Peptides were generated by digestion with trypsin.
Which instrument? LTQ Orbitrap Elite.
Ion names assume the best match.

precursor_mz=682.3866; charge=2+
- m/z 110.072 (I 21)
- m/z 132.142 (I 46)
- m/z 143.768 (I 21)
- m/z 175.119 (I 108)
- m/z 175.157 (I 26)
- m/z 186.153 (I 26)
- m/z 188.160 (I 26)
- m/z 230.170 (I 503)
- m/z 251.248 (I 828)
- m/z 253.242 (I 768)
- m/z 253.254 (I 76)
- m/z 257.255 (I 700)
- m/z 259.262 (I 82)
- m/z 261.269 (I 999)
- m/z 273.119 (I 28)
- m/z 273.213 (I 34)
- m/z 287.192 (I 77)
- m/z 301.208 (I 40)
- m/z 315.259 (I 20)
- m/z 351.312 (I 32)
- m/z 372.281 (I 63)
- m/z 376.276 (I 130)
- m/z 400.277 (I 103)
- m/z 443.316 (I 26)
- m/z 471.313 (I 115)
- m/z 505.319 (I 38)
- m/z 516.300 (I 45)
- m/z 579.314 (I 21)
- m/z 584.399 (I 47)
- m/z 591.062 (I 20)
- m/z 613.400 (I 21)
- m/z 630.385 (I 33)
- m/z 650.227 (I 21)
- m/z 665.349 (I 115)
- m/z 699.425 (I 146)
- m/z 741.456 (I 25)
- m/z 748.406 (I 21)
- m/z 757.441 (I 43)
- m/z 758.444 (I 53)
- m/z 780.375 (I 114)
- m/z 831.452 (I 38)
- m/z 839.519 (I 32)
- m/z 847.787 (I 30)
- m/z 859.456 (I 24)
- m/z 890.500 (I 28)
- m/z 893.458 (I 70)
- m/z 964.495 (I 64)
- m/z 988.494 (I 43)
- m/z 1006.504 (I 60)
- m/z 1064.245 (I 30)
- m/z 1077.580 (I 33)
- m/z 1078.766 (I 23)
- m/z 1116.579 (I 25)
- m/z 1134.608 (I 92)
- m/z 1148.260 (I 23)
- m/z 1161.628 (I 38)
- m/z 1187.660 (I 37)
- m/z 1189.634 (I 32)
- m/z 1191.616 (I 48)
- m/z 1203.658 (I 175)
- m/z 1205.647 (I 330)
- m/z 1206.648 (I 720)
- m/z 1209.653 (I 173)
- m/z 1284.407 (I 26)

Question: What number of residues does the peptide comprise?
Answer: Peptide length = 8 residues.

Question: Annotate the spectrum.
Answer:
* 376.276 = y1 +K(+229.16)
* 505.319 = y2 +E
* 665.349 = y3 +C(+57.02)
* 780.375 = y4 +D
* 893.458 = y5 +I
* 964.495 = y6 +A
* 1077.580 = y7 +L
* 287.192 = b1 +(+229.16)-G
* 400.277 = b2 +L
* 471.313 = b3 +A
* 584.399 = b4 +I
* 699.425 = b5 +D
* 859.456 = b6 +C(+57.02)
* 988.494 = b7 +E
* 372.281 = a2
* 443.316 = a3
* 230.170 = cleaved tag

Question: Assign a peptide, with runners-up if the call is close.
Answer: (+229.16)-GLAIDC(+57.02)EK(+229.16)
Posterior probability: 99%